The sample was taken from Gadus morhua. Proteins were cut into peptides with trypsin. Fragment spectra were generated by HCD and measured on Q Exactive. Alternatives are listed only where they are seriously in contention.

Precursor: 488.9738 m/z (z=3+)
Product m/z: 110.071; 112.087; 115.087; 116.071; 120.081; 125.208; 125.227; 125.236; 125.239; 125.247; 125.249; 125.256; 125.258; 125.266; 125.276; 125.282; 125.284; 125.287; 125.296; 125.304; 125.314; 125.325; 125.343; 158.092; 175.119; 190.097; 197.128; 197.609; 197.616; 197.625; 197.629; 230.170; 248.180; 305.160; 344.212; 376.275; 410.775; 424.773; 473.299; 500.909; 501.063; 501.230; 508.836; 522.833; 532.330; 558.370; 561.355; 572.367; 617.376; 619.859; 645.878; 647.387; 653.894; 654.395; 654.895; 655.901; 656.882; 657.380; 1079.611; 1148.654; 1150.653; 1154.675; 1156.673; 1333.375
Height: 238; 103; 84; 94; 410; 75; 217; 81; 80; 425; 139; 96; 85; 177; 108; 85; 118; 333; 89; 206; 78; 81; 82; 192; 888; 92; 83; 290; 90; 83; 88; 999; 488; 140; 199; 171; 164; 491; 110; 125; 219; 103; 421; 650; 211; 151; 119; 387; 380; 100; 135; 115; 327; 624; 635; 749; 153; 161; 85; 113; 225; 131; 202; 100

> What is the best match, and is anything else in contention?
1) (+229.16)-NFK(+229.16)PVVFR - 99%

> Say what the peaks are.
y1 at 175.119; y5 at 617.376; y7 2+ at 561.355; b1 at 344.212; b3 2+ at 424.773; b4 2+ at 473.299; b5 2+ at 522.833; b6 2+ at 572.367; y1-NH3 at 158.092; y2-NH3 at 305.160; immonium R-NH3 at 112.087; immonium F at 120.081; whole tag at 230.170

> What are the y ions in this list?
y1, y5 and y7.

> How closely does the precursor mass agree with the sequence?
Theory gives m/z 488.9746; the error is then -1.6 ppm.